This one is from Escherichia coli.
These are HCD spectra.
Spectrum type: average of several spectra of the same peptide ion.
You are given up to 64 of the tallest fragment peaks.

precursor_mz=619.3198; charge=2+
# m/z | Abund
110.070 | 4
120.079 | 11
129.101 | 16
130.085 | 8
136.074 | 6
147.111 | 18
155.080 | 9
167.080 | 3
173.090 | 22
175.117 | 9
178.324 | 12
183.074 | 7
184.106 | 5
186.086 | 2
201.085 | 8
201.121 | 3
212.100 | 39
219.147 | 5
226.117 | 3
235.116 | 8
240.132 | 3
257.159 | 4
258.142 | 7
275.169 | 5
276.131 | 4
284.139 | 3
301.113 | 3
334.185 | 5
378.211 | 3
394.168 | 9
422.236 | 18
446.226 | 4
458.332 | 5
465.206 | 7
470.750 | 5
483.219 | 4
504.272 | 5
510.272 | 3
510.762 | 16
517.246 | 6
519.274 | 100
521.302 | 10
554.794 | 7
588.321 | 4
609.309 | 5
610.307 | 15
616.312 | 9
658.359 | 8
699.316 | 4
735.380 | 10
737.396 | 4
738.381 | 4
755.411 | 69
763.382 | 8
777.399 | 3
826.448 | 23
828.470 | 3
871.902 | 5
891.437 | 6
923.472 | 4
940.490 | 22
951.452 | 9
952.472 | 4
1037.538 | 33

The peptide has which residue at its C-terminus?
That is lysine (K).

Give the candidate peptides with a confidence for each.
EAPNAPHVFQK
Certainty: 0.99
Runners-up: -

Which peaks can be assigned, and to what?
110.070 Imm-H; 120.079 Imm-F; 129.101 y1-H2O; 130.085 y1-NH3; 147.111 y1; 173.090 a2; 183.074 b2-H2O; 184.106 internal-PN-CO; 186.086 internal-NA; 201.085 b2; 212.100 internal-PN; 235.116 internal-PH; 257.159 y2-H2O; 258.142 y2-NH3; 275.169 y2; 276.131 internal-FQ; 334.185 internal-PHV; 378.211 y6(2+); 394.168 b4-H2O; 422.236 y3; 465.206 b5-H2O; 470.750 y8(2+); 483.219 b5; 504.272 y4-NH3; 510.762 y9-NH3(2+); 517.246 internal-PNAPH; 519.274 y9(2+); 521.302 y4; 554.794 y10(2+); 609.309 internal-PHVFQ; 610.307 precursor-H2O(2+); 616.312 internal-PNAPHV; 658.359 y5; 699.316 b7-H2O; 738.381 y6-NH3; 755.411 y6; 826.448 y7; 923.472 y8-NH3; 940.490 y8; 1037.538 y9

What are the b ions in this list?
b2 and b5.

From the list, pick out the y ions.
y1, y2, y3, y4, y5, y6, y7, y8, y9 and y10.